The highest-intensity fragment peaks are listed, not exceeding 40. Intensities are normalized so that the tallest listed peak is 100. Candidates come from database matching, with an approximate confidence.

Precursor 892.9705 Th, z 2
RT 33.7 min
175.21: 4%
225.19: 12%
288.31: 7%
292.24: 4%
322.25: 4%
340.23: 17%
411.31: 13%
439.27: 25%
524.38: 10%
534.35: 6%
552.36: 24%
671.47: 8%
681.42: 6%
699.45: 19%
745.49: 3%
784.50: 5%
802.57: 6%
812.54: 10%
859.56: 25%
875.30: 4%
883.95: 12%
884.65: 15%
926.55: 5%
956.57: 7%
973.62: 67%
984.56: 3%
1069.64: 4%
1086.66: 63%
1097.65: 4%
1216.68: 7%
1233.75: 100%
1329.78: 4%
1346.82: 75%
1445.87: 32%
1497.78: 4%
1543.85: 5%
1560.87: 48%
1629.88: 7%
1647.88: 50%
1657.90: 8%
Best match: HSDVLFINGGSLQEIR (very strong, 99%)
Calculated mass: 1783.9217 Da
Precursor mass error: +2.7 ppm
Intensity explained: 94%
Bonds covered: 12 of 15
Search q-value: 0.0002
Ions assigned: 175.21 = y1; 288.31 = y2; 745.49 = y6; 802.57 = y7; 859.56 = y8; 973.62 = y9; 1086.66 = y10; 1233.75 = y11; 1346.82 = y12; 1445.87 = y13; 1560.87 = y14; 1647.88 = y15; 225.19 = b2; 340.23 = b3; 439.27 = b4; 552.36 = b5; 699.45 = b6; 812.54 = b7; 926.55 = b8; 1497.78 = b14; 956.57 = y9-17; 1069.64 = y10-17; 1216.68 = y11-17; 1329.78 = y12-17; 1543.85 = y14-17; 1629.88 = y15-18; 322.25 = b3-18; 534.35 = b5-18; 681.42 = b6-18; 411.31 = a4; 524.38 = a5; 671.47 = a6; 883.95 = prec-18^2

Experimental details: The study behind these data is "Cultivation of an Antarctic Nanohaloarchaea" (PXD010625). Enzyme used for proteolysis: trypsin. For these measurements the instrument was Orbitrap Fusion Lumos. Fragment m/z values are accurate only to about 0.5.